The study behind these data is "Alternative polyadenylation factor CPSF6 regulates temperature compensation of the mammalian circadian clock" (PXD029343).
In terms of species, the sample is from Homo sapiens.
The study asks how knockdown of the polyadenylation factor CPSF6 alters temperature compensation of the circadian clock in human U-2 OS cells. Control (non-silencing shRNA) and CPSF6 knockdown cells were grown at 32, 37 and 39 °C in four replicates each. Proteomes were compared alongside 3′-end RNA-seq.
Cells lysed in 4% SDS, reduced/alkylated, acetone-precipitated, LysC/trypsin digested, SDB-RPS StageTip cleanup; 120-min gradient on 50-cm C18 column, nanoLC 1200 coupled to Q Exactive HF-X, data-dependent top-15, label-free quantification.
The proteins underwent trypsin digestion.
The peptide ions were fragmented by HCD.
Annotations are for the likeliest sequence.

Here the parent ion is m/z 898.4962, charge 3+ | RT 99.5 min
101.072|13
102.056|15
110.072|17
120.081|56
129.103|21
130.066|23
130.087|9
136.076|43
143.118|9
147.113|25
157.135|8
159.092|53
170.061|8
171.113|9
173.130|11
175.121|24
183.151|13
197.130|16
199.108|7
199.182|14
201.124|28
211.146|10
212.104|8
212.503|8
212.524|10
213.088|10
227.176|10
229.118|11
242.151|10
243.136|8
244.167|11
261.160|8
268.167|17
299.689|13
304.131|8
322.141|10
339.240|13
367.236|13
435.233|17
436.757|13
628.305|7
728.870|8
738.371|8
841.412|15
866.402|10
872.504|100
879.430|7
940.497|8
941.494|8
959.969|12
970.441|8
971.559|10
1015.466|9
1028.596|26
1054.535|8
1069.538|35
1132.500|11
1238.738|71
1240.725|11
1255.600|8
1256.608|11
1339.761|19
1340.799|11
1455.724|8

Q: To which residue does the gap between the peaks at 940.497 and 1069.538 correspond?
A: A gap of 129.041 fits glutamate (E), residue mass 129.043.

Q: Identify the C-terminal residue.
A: Arginine, i.e. R.

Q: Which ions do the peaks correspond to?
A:
ion	m/z
y1	175.121
y3	435.233
y7	872.504
y7^2+	436.757
y8	971.559
y9	1028.596
y11	1238.738
y12	1339.761
b2	227.176
b8	841.412
b9	940.497
b10	1069.538
b11	1255.600
b11^2+	628.305
b13	1455.724
a2	199.182
internal LG-28	143.118
internal LG	171.113
internal IS-28	173.130
internal PL-28	183.151
internal VP	197.130
internal TP	199.108
internal IS	201.124
internal PL	211.146
internal VE	229.118
internal IQ	242.151
internal PLG	268.167
internal PLGV	367.236
imm(Q)	101.072
imm(E)	102.056
imm(H)	110.072
imm(Y)	136.076
imm(W)	159.092
b9 iso1	941.494
b11 iso1	1256.608

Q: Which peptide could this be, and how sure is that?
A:
1. LISHM(ox)GSVVEWVTPLGVPVIQPYR	99%